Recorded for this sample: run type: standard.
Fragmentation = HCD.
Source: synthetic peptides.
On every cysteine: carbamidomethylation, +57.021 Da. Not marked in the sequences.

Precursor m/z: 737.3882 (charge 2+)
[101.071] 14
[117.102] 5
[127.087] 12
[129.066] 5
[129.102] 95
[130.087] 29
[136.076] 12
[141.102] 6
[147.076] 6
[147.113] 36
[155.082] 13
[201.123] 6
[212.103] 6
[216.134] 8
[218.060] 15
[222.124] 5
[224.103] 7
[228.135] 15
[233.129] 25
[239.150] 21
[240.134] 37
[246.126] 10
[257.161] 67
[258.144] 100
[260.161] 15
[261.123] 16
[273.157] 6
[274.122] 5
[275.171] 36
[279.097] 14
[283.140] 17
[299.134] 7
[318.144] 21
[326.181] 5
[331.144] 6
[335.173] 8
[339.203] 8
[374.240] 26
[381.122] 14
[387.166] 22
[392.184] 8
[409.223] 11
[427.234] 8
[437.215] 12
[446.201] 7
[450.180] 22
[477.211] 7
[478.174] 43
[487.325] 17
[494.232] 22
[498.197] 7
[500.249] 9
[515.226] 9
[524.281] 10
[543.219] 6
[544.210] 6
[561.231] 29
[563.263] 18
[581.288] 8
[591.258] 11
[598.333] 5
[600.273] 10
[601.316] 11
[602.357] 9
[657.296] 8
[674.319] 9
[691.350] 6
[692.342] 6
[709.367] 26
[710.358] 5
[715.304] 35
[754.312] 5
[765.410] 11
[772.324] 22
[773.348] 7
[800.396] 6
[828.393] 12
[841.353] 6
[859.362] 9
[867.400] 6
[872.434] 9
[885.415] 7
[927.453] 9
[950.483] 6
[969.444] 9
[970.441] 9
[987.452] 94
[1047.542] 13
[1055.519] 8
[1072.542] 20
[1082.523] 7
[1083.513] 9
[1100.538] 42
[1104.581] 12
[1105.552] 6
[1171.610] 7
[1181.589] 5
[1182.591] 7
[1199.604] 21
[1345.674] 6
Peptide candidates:
* KSGPGPGQYDIVQK 99%
PTMs: none
Monoisotopic mass: 1472.7623 Da
Precursor error: -0.3 ppm
Intensity explained: 63%
Residues whose order the peaks leave open: G7-Q8
Explained peaks: 101.071 = immonium Q | 127.087 = internal-GP-CO | 129.102 = y1-H2O | 130.087 = y1-NH3 | 136.076 = immonium Y | 147.113 = y1 | 155.082 = internal-GP | 212.103 = internal-GPG | 216.134 = b2 | 228.135 = internal-VQ | 257.161 = y2-H2O | 258.144 = y2-NH3 | 273.157 = b3 | 275.171 = y2 | 279.097 = internal-YD | 283.140 = internal-PGQ | 299.134 = internal-SGPG | 374.240 = y3 | 392.184 = internal-YDI | 409.223 = b5-H2O | 427.234 = b5 | 437.215 = internal-PGPGQ | 446.201 = internal-PGQY | 487.325 = y4 | 494.232 = b10(2+) | 524.281 = b6 | 561.231 = internal-PGQYD | 601.316 = y11(2+) | 602.357 = y5 | 674.319 = internal-PGQYDI | 691.350 = b8-H2O | 692.342 = b8-NH3 | 709.367 = b8 | 765.410 = y6 | 872.434 = b9 | 950.483 = y8 | 969.444 = b10-H2O | 970.441 = b10-NH3 | 987.452 = b10 | 1047.542 = y9 | 1072.542 = a11 | 1082.523 = b11-H2O | 1083.513 = b11-NH3 | 1100.538 = b11 | 1104.581 = y10 | 1171.610 = a12 | 1181.589 = b12-H2O | 1182.591 = b12-NH3 | 1199.604 = b12 | 1345.674 = y13